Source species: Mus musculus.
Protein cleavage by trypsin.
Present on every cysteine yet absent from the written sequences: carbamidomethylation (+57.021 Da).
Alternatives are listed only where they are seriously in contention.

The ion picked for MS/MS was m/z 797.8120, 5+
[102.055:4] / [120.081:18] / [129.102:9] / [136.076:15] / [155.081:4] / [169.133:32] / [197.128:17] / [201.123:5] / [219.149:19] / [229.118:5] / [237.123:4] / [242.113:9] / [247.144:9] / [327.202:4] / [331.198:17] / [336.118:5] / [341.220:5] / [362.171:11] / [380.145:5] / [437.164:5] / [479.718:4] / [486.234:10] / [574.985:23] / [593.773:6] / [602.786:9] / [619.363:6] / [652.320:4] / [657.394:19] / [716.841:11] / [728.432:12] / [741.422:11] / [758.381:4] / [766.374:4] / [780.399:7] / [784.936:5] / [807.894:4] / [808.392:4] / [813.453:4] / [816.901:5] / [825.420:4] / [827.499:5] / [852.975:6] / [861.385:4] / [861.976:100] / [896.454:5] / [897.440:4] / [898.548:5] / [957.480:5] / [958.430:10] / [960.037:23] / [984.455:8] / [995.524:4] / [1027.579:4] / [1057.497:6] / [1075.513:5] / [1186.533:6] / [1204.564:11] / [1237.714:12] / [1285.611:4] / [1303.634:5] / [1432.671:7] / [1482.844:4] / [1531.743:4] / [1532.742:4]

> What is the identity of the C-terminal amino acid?
Lysine (K).

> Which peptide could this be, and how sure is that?
1) FVPREEGPYEVEVTYDGVPVPGSPFPLEAVAPTKPSK (confidence 99%)

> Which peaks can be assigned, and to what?
102.06 = immonium E, 120.08 = immonium F, 129.10 = y1-H2O, 136.08 = immonium Y, 155.08 = internal-GP, 169.13 = internal-VP-CO, 197.13 = internal-VP, 201.12 = internal-VT, 219.15 = a2, 229.12 = internal-EV, 242.11 = internal-PGS, 247.14 = b2, 327.20 = internal-PTK, 331.20 = y3, 336.12 = internal-YDG, 380.15 = internal-TYD, 437.16 = internal-TYDG, 486.23 = internal-PGSPF, 574.99 = y17+++, 602.79 = b10++, 619.36 = y12++, 652.32 = b11++, 657.39 = y6, 716.84 = b12++, 728.43 = y7, 741.42 = y14++, 758.38 = b6, 766.37 = b13++, 784.94 = y15++, 807.89 = b14-H2O++, 808.39 = b14-NH3++, 813.45 = y16++, 816.90 = b14++, 827.50 = y8, 852.98 = y17-H2O++, 861.98 = y17++, 960.04 = y19++, 984.46 = b17++, 1027.58 = y10, 1075.51 = b9, 1204.56 = b10, 1237.71 = y12, 1285.61 = b11-H2O, 1303.63 = b11, 1432.67 = b12, 1531.74 = b13, 1532.74 = b13 13C

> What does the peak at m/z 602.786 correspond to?
Peak m/z 602.786 -> b10++: the first 10 residues (FVPREEGPYE), charge 2+.